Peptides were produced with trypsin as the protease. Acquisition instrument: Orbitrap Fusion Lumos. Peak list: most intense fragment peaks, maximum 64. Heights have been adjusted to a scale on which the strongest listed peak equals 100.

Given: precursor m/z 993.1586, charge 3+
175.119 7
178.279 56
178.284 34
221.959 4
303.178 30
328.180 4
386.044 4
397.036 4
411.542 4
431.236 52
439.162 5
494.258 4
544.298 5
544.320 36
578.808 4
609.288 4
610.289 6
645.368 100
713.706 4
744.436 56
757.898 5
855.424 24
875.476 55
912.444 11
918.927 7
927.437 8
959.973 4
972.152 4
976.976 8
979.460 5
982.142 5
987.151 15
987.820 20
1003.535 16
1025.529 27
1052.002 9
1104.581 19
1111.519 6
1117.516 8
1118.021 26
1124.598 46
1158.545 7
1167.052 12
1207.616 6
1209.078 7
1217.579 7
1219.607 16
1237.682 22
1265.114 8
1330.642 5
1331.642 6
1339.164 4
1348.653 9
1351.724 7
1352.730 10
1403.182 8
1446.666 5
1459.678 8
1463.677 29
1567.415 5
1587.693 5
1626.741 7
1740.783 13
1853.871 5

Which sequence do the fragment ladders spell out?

Precursor at m/z 993.1586 and 3+, hence neutral mass 2976.454 Da.

Reading the y ions from the C-terminus, with water plus a proton (19.018) as the start:
y1 175.119: +156.101 = R
y2 303.178: +128.059 = Q
y3 431.236: +128.058 = Q
y4 544.320: +113.084 = L/I
y5 645.368: +101.048 = T
y6 744.436: +99.068 = V
y7 875.476: +131.040 = M
y8 1003.535: +128.059 = Q
y9 1104.581: +101.046 = T
y10 1219.607: +115.026 = D
y11 1348.653: +129.046 = E
y12 1463.677: +115.024 = D
y13 1626.741: +163.064 = Y
y14 1740.783: +114.042 = N
y15 1853.871: +113.088 = L/I
From the last y ion up to MH+: 1123.59 = a gap (residues unknown)

The b ladder begins at 1.007 (a proton) and is read from the N-terminus:
b ion 494.258: +493.251 = a gap (residues unknown)
b ion 609.288: +115.030 = D
b ion 855.424: +246.136 = possibly F + V
b ion 912.444: +57.020 = G
b ion 1025.529: +113.085 = L/I
b ion 1124.598: +99.069 = V
b ion 1237.682: +113.084 = L/I
b ion 1351.724: +114.042 = N

Putting the steps together: [gap 493.251]D[gap 246.136]GLVLNYDEDTQMVTLQQR. This is not a full sequence. Any L could be I.

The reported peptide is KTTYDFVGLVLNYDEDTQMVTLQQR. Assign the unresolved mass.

- KTTY: calculated 493.254, observed 493.251
- FV: calculated 246.137, observed 246.136
Calculated mass 2976.454 Da; observed 2976.454 Da.

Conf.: confident, 99%
Fragment assignments:
645.368 → y5
744.436 → y6
875.476 → y7
431.236 → y3
1124.598 → b10
544.320 → y4
303.178 → y2
1463.677 → y12
1025.529 → b9
855.424 → b7
1237.682 → b11
1104.581 → y9
1003.535 → y8
1219.607 → y10
987.151 → p-H2O+++
1740.783 → y14
1167.052 → b20++
912.444 → b8
1352.730 → b12 isotope
1348.653 → y11
1052.002 → b18++
1265.114 → b22-H2O++
1117.516 → b19++
927.437 → y15++
976.976 → y16++
1351.724 → b12
1217.579 → b21++
1158.545 → b20-NH3++
1626.741 → y13
175.119 → y1
918.927 → y15-NH3++
1331.642 → y11-H2O isotope
757.898 → b13++
1330.642 → y11-H2O
979.460 → b17-NH3++
1853.871 → y15
494.258 → b4
609.288 → b5